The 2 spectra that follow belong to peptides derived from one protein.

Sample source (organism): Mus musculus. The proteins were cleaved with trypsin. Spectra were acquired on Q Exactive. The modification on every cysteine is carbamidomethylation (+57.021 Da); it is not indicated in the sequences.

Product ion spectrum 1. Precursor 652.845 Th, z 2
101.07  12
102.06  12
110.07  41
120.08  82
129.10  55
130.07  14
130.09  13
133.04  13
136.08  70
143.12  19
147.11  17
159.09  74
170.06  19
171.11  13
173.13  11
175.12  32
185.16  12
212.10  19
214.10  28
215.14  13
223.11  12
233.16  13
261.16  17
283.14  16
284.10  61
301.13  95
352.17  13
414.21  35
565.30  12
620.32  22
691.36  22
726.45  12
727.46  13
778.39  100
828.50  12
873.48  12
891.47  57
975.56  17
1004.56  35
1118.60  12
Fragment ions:
- y1, 175.12
- y5, 620.32
- y6, 691.36
- y7, 778.39
- y8, 891.47
- y9, 1004.56
- y10, 1118.60
- b2, 301.13
- b3, 414.21
- b2-NH3, 284.10
- Imm-C(cam), 133.04
- Imm-W, 159.09
Peptide call: WNLISASVVCR, 0.99

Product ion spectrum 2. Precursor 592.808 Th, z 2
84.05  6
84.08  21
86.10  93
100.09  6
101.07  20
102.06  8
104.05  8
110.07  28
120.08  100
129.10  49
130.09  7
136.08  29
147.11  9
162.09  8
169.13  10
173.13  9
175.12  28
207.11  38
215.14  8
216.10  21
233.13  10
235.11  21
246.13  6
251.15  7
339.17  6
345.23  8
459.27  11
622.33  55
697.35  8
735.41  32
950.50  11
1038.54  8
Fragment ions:
- y1, 175.12
- y3, 345.23
- y4, 459.27
- y5, 622.33
- y6, 735.41
- y8, 950.50
- b2, 235.11
- a2, 207.11
- SQ internal, 216.10
- Imm-Q-NH3, 84.05
- Imm-L/I, 86.10
- Imm-Q, 101.07
- Imm-F, 120.08
- Imm-Y, 136.08
Peptide call: FSSQIYNLGR, 0.99

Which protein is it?
Lysyl oxidase homolog 4 (Loxl4, Q924C6).

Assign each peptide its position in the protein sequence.
WNLISASVVCR (341-351), FSSQIYNLGR (585-594).

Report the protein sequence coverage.
The covered part amounts to 21 of 757 residues (3%).